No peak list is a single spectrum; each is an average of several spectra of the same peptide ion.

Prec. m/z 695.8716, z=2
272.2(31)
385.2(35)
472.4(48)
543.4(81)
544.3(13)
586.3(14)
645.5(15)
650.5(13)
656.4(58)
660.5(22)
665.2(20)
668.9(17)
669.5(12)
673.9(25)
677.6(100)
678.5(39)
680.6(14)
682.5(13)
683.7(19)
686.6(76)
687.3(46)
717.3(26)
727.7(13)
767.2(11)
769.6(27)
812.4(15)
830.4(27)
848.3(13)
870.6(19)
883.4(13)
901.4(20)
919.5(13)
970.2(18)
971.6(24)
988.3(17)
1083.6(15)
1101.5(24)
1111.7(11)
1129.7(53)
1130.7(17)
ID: TC(+57.02)GTTTLLASLPR [99%]
Mods: carbamidomethylation on C2 | Chemical formula: C58H103N17O20S | Backbone bonds with an ion: 10 of 12 | Taxon: Schizosaccharomyces pombe | Order taken from the database: G3-T4, P12-R13
Interpreted peaks: y5 543.4, precursor-H2O²⁺ 686.6, y6 656.4, y11 1129.7, y4 472.4, y3 385.2, y2 272.2, b8-H2O 830.4, y7 769.6, b7-H2O 717.3, b11-H2O 1101.5, y9 971.6, b9-H2O 901.4, y8 870.6, y11 iso1 1130.7, y12²⁺ 645.5, b9 919.5, y5 iso1 544.3, y11-H2O 1111.7

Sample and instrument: The sample originates from Schizosaccharomyces pombe. Fragmentation | CID. The fragment scans are low resolution (about ±0.5 m/z).